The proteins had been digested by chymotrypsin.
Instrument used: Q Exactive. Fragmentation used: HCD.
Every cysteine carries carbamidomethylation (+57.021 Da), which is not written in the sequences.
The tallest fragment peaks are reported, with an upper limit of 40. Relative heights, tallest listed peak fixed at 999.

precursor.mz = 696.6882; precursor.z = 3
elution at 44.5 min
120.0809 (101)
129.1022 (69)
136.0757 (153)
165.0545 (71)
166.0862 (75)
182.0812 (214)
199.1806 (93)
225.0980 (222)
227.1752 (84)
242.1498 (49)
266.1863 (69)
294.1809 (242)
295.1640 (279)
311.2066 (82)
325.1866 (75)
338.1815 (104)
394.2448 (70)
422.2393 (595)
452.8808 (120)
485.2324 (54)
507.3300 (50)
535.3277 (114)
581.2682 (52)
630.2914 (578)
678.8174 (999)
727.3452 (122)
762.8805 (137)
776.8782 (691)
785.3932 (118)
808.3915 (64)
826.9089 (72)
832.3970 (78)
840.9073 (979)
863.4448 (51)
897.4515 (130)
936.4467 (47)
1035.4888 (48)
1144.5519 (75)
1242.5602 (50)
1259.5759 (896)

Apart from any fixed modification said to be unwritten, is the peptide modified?
Nope.

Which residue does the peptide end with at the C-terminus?
Tyrosine (Y)

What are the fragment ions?
182.08 -> y1; 295.16 -> y2; 225.10 -> b2; 338.18 -> b3; 581.27 -> b5; 808.39 -> b7; 936.45 -> b8; 1144.55 -> b10; 1259.58 -> b11; 630.29 -> b11^2; 678.82 -> b12^2; 727.35 -> b13^2; 776.88 -> b14^2; 840.91 -> b15^2; 897.45 -> b16^2; 1242.56 -> b11-NH3; 832.40 -> b15-NH3^2; 199.18 -> internal-IL-CO; 227.18 -> internal-IL; 242.15 -> internal-LQ; 294.18 -> internal-PPV; 325.19 -> internal-PVQ; 422.24 -> internal-PPVQ; 136.08 -> Y immonium

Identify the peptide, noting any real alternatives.
SHLQDNIQHADPPVQILY, almost certain

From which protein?
Eukaryotic translation initiation factor 3 subunit C-like protein (EIF3CL, B5ME19), residues 593 to 610; the same sequence is also encoded elsewhere (other genes: 1).